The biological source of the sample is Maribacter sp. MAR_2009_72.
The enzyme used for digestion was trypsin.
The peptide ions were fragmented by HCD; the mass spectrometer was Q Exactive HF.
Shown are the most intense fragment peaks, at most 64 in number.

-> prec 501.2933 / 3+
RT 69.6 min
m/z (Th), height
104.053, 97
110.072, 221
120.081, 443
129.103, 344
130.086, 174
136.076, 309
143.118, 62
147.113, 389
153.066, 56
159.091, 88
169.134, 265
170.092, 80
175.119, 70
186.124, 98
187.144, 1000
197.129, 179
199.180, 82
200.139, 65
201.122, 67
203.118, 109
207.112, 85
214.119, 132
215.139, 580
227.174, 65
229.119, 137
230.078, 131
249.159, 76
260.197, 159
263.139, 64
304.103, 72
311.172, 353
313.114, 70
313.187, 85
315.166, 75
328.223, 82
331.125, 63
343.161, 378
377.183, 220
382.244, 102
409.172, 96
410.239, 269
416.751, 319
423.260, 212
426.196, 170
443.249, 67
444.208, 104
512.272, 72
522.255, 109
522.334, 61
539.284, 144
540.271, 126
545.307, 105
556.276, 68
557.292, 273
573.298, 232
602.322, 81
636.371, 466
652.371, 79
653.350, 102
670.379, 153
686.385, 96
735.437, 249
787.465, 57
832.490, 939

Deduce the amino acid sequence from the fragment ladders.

With m/z 501.2933 and charge 3+, the precursor has a neutral mass of 1500.858 Da.

Starting from water plus a proton (19.018), the y series reads from the C-terminus:
y1 147.113: +128.095 = K
y2 260.197: +113.084 = L/I
y3 423.260: +163.063 = Y
y5 636.371: +213.111 = a gap (could be G + R, or N + V, in either order)
y6 735.437: +99.066 = V
y7 832.490: +97.053 = P
Whole peptide (MH+) minus the last y ion: 669.38 = a gap (residues unknown)

Beginning at a proton (1.007), read the b ions from the N-terminus:
b2 215.139: +214.132 = a gap (could be L/I + T, in either order)
b3 328.223: +113.084 = L/I
b4 443.249: +115.026 = D
b5 557.292: +114.043 = N
b6 670.379: +113.087 = L/I

The steps fix [214.132]LDNLPV[213.111]YLK, where a mass stands for residues that they leave open. Leu and Ile weigh the same, so both are written L.

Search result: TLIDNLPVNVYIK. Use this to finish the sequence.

TL weighs 214.132, for the gap of 214.132.
NV weighs 213.111, for the gap of 213.111.
Total: 1500.855 Da calculated, 1500.858 Da from the precursor.

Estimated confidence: 0.99
Peak assignments: y1-H2O at 129.103; y1-NH3 at 130.086; immonium Y at 136.076; y1 at 147.113; int. VN-CO at 186.124; a2 at 187.144; b2-H2O at 197.129; int. LI-CO at 199.180; int. ID-CO at 201.122; int. VN at 214.119; b2 at 215.139; int. LI at 227.174; int. ID at 229.119; int. DN at 230.078; y2 at 260.197; int. VY at 263.139; int. PVN at 311.172; int. VNV at 313.187; b3 at 328.223; int. IDN at 343.161; int. NVY at 377.183; int. PVNV at 410.239; y7^2 at 416.751; y3 at 423.260; b4 at 443.249; b5-H2O at 539.284; b5-NH3 at 540.271; b5 at 557.292; y5 at 636.371; b6-H2O at 652.371; b6-NH3 at 653.350; b6 at 670.379; int. PVNVYI at 686.385; y6 at 735.437; y7 at 832.490